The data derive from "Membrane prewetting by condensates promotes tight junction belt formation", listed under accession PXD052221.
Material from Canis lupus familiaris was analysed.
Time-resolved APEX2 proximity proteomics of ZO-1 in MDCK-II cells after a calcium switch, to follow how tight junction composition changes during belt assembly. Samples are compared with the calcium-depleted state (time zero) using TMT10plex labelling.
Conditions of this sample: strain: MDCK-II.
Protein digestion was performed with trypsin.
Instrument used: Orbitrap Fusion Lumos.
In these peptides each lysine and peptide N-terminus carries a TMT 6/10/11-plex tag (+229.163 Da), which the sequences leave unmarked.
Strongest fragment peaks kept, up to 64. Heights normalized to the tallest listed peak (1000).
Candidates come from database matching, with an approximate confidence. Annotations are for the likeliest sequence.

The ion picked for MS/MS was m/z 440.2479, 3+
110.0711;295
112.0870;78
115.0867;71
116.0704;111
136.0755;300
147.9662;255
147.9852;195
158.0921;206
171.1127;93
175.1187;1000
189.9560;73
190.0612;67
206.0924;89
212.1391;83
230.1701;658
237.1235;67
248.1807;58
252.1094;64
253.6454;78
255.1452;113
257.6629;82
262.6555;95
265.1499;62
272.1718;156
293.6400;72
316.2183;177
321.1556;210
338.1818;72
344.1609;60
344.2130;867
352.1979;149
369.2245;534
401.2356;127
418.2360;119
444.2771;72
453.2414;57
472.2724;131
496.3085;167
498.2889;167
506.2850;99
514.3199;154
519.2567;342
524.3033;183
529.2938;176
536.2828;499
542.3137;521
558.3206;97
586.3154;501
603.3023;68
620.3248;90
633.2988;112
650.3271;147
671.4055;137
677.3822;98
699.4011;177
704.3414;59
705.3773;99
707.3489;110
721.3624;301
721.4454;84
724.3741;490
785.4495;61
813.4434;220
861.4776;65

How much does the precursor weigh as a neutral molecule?
Using (m/z − 1.00728) × 3, the mass is 1317.722 Da.

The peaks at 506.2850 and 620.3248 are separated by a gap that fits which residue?
Gap: 114.0398 | Match: asparagine (N) | Residue mass: 114.0429

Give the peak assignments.
110.0711 → H immonium
112.0870 → R-NH3 immonium
158.0921 → y1-NH3
171.1127 → int(GL)
175.1187 → y1
230.1701 → intact tag
252.1094 → int(NH)
253.6454 → y4²⁺
255.1452 → y2-NH3
272.1718 → y2
316.2183 → a2
344.2130 → b2
352.1979 → y3-NH3
369.2245 → y3
401.2356 → b3
444.2771 → a4
472.2724 → b4
506.2850 → y4
529.2938 → b5
558.3206 → a6
586.3154 → b6
603.3023 → y5-NH3
620.3248 → y5
671.4055 → a7
699.4011 → b7
785.4495 → a8
813.4434 → b8

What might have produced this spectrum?
GGGAGGLNHPPR
Estimated confidence: 0.90

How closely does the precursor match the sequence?
We calculate m/z 440.2441, so the error is +8.6 ppm.

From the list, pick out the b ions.
b2, b3, b4, b5, b6, b7 and b8.